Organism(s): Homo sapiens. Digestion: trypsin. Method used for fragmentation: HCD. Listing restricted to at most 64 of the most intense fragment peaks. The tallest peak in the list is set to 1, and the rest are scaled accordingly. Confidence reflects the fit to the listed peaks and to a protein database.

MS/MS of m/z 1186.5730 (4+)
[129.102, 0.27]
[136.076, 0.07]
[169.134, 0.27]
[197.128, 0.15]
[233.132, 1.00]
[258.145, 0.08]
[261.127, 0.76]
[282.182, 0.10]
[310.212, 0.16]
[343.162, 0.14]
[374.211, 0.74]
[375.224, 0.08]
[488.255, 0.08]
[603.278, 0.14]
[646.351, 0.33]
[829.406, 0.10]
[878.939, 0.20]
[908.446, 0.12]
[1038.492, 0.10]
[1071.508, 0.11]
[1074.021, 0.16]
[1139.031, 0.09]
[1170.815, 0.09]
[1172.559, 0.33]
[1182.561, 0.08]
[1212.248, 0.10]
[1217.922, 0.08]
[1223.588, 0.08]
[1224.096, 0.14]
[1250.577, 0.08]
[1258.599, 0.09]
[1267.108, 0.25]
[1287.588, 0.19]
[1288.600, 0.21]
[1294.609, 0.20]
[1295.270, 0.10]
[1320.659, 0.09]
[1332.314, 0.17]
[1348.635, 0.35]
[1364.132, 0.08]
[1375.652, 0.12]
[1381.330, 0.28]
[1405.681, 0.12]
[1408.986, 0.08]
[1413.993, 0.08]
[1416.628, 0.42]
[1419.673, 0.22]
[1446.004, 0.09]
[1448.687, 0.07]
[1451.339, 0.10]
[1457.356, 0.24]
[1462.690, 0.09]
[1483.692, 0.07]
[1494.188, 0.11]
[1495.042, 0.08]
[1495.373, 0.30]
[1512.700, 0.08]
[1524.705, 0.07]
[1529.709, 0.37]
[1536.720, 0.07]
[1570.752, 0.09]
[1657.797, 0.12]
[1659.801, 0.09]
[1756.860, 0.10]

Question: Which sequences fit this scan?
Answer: M(+15.99)LLNDFLNDQNRDKNSIYSGLEAFGDVKLEDTYFDRDVEK
Match confidence: 99%

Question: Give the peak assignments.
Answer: 375.224 -> y3, 646.351 -> y5, 908.446 -> y7, 1071.508 -> y8, 1172.559 -> y9, 1287.588 -> y10, 1416.628 -> y11, 1529.709 -> y12, 1657.797 -> y13, 829.406 -> y13^2+, 1756.860 -> y14, 878.939 -> y14^2+, 1038.492 -> y17^2+, 1074.021 -> y18^2+, 1223.588 -> y21^2+, 1267.108 -> y22^2+, 1348.635 -> y23^2+, 1448.687 -> y25^2+, 1217.922 -> y31^3+, 1457.356 -> y37^3+, 1495.042 -> y38^3+, 261.127 -> b2, 374.211 -> b3, 488.255 -> b4, 603.278 -> b5, 1494.188 -> b26^2+, 129.102 -> y1-H2O, 258.145 -> y2-H2O, 1512.700 -> y12-NH3, 1258.599 -> y22-NH3^2+, 197.128 -> b2-CH4SO, 310.212 -> b3-CH4SO, 233.132 -> a2, 343.162 -> int LND, 136.076 -> imm. Y, 1224.096 -> y21^2+ 13C, 1288.600 -> y10 13C, 1495.373 -> y38^3+ 13C

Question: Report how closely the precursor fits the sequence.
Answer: That is an error of +3.8 ppm, since the calculated m/z is 1186.5684.

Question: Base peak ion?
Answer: Identity of m/z 233.132: a2 - the first 2 residues (ML), charge 1+, minus CO.